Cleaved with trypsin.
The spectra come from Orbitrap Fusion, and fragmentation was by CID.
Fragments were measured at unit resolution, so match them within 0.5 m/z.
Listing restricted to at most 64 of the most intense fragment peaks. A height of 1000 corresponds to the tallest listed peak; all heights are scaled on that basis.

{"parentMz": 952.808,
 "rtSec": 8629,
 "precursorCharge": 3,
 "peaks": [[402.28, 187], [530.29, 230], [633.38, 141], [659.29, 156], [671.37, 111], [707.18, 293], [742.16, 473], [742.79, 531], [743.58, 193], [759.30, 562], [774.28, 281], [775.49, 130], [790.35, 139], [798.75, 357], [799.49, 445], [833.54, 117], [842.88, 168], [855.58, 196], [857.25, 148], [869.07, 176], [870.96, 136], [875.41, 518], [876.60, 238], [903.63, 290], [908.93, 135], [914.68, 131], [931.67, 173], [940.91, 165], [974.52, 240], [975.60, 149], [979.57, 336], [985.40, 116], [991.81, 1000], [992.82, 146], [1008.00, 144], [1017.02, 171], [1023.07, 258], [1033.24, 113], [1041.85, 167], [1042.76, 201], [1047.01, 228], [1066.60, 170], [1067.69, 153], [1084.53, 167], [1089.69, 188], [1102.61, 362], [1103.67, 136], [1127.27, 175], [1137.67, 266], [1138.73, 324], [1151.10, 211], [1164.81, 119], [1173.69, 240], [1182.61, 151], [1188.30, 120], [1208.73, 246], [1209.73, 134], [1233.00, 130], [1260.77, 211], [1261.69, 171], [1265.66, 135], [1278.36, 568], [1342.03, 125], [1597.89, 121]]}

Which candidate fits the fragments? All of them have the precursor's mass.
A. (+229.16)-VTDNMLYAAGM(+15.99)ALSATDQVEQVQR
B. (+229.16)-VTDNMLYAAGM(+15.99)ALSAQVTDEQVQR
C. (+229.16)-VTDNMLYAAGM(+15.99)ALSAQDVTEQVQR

B
Matched b and y fragment ions: 12 for A, 15 for B and 13 for C.

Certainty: 99%
Peak labels:
m/z 402.28: y3
m/z 530.29: y4
m/z 659.29: y5 or b4
m/z 742.79: b12++
m/z 774.28: y6
m/z 798.75: b13++
m/z 833.54: b14-H2O++
m/z 842.88: b14++
m/z 869.07: b15-H2O++
m/z 875.41: y7
m/z 876.60: y7 isotope
m/z 903.63: b6
m/z 974.52: y8
m/z 975.60: y8 isotope
m/z 991.81: b17++
m/z 1033.24: b18-H2O++
m/z 1066.60: b7
m/z 1084.53: y9-H2O
m/z 1102.61: y9
m/z 1103.67: y9 isotope
m/z 1137.67: b8
m/z 1173.69: y10
m/z 1208.73: b9
m/z 1209.73: b9 isotope
m/z 1260.77: y11
m/z 1261.69: y11 isotope
m/z 1265.66: b10
m/z 1342.03: b23++